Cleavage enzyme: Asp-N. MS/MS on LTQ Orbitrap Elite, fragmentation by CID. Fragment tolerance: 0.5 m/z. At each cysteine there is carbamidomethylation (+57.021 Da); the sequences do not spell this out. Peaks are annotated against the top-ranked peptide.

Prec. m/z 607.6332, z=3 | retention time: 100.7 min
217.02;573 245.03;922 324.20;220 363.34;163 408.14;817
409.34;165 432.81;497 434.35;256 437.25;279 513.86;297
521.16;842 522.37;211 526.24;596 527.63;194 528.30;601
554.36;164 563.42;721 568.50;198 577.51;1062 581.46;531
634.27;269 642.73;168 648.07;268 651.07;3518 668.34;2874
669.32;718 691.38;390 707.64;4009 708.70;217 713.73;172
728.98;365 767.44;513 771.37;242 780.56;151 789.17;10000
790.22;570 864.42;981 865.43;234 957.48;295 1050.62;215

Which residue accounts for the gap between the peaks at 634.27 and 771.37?
Measured gap 137.10 versus residue mass 137.06: a match to histidine (H).

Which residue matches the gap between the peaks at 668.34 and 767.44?
The spacing of 99.10 matches valine (V), whose residue mass is 99.07.

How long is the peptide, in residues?
15 residues in total.

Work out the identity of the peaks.
217.02	a2
245.03	b2
408.14	b3
409.34	b3 iso1
432.81	y8²⁺
521.16	b4
577.51	b9²⁺
634.27	b5
651.07	y11²⁺
668.34	y6
669.32	y6 iso1
707.64	y12²⁺
767.44	y7
771.37	b6
789.17	y13²⁺
864.42	y8
865.43	y8 iso1
957.48	b7
1050.62	y9

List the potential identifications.
DEYLIHWPVSFKTGE [0.99]